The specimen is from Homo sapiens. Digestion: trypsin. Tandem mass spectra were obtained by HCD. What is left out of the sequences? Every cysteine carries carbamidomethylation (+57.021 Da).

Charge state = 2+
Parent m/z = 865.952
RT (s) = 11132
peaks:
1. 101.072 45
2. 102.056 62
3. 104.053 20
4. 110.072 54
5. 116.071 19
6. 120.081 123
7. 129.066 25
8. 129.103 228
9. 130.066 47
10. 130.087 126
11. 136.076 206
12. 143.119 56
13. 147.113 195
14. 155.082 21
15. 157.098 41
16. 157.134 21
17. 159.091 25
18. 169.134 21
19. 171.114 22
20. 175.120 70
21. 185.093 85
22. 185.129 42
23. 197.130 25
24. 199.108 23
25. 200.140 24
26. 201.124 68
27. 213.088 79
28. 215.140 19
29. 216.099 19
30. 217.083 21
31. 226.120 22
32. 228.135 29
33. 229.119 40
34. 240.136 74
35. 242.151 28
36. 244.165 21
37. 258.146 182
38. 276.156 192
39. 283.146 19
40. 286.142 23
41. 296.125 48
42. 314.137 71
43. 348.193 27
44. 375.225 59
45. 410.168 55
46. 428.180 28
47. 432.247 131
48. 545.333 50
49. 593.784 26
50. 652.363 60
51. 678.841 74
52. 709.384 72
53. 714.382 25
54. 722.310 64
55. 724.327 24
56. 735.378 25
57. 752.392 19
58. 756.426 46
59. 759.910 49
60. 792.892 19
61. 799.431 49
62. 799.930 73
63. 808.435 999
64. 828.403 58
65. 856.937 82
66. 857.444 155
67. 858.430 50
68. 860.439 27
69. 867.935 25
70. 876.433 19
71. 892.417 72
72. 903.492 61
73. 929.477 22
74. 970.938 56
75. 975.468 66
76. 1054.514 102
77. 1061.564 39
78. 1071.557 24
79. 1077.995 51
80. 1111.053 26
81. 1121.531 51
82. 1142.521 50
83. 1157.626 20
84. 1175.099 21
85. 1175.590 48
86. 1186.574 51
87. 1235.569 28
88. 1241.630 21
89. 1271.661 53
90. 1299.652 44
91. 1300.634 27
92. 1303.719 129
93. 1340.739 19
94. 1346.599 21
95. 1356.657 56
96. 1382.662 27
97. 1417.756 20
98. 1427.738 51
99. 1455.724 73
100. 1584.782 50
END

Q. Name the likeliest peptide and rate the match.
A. DPTNPFRFPNIGVEK (almost certain)

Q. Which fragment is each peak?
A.
102.056 → imm E
120.081 → imm F
129.103 → y1-H2O
130.087 → y1-NH3
143.119 → IG-CO internal
147.113 → y1
157.098 → GV internal
171.114 → IG internal
185.093 → a2
199.108 → PT internal
200.140 → NI-CO internal
201.124 → VE-CO internal
213.088 → b2
216.099 → TN internal
228.135 → NI internal
229.119 → VE internal
258.146 → y2-H2O
276.156 → y2
286.142 → a3
296.125 → b3-H2O
314.137 → b3
375.225 → y3
410.168 → b4-H2O
428.180 → b4
432.247 → y4
545.333 → y5
593.784 → b10 2+
652.363 → y11 2+
678.841 → b12 2+
709.384 → y12 2+
756.426 → y7
759.910 → y13 2+
792.892 → b14 2+
799.431 → y14-H2O 2+
799.930 → y14-NH3 2+
808.435 → y14 2+
828.403 → b7
856.937 → precursor-H2O 2+
857.444 → precursor-NH3 2+
903.492 → y8
975.468 → b8
1054.514 → b9-H2O
1186.574 → b10
1271.661 → a11
1299.652 → b11
1303.719 → y11
1417.756 → y12
1584.782 → b14

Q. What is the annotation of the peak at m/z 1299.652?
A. The ion b11 accounts for m/z 1299.652: the first 11 residues (DPTNPFRFPNI), charge 1+.

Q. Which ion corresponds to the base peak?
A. m/z: 808.435 | Ion: y14 2+ | Description: the last 14 residues (PTNPFRFPNIGVEK), charge 2+

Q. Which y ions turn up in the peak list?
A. y1, y2, y3, y4, y5, y7, y8, y11, y12, y13 and y14.

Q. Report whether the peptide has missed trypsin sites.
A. The missed-cleavage count is 1, with no cut after R7.